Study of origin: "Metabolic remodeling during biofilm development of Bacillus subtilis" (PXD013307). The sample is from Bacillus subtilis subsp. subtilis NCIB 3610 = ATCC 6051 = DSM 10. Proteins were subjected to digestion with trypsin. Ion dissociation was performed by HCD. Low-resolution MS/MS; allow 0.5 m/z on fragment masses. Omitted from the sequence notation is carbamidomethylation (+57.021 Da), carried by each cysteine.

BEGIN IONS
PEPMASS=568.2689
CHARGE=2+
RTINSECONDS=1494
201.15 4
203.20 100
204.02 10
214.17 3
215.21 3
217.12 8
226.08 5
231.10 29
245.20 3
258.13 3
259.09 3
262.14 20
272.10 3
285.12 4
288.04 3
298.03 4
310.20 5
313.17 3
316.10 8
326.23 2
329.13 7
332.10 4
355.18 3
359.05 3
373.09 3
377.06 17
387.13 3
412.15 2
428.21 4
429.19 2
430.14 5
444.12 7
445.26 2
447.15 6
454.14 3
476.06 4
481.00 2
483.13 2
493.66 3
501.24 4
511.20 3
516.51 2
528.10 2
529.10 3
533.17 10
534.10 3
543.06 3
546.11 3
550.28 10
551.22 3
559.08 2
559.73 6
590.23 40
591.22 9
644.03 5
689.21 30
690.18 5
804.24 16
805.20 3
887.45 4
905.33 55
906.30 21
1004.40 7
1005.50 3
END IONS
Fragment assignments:
203.20,a2
905.33,y9
590.23,y6
689.21,y7
231.10,b2
906.30,y9 isotope
262.14,y2
377.06,y3
804.24,y8
533.17,y5
591.22,y6 isotope
1004.40,y10
447.15,b4
690.18,y7 isotope
332.10,b3
476.06,y4
1005.50,y10 isotope
805.20,y8 isotope
546.11,b5
359.05,y3-H2O
534.10,y5 isotope
528.10,b5-H2O
Peptide: MVTDVGGVDDK [very high]
Mods: none | Calculated monoisotopic mass: 1134.5227 Da | Share of listed intensity explained: 70% | Precursor neutral mass: 1134.523 Da | Termini: one end was not made by the enzyme